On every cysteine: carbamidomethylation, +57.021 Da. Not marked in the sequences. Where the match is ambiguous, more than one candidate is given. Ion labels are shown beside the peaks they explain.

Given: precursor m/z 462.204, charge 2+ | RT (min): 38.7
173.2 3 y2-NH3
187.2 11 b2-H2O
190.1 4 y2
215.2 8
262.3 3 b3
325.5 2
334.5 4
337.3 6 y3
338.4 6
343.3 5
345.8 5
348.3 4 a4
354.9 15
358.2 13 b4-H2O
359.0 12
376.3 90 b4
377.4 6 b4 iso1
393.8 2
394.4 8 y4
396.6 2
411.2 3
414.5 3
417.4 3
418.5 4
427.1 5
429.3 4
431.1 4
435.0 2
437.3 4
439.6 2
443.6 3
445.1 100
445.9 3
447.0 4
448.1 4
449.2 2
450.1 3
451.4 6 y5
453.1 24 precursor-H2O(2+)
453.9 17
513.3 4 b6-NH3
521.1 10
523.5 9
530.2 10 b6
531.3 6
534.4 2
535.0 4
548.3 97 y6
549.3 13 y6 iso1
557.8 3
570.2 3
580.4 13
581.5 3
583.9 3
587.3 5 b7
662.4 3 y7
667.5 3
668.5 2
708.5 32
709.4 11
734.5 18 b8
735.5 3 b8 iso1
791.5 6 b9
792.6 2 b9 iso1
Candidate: FGGNPGGFGN
Probability correct: 99%
Share of listed intensity explained: 50%
Cleavages seen: 7 of 9
Organism: Homo sapiens
Measured neutral mass: 922.393 Da
Residues the ladder does not order: F1-G3

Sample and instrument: Origin (species): Homo sapiens. Sample details: material: colon tumour tissue, pooled from 10 patients; clinical group: colorectal cancer stage II and III. Digestion of the proteins employed trypsin. These are CID spectra acquired on LTQ Orbitrap Velos. MS2 resolution: low (0.5 m/z tolerance).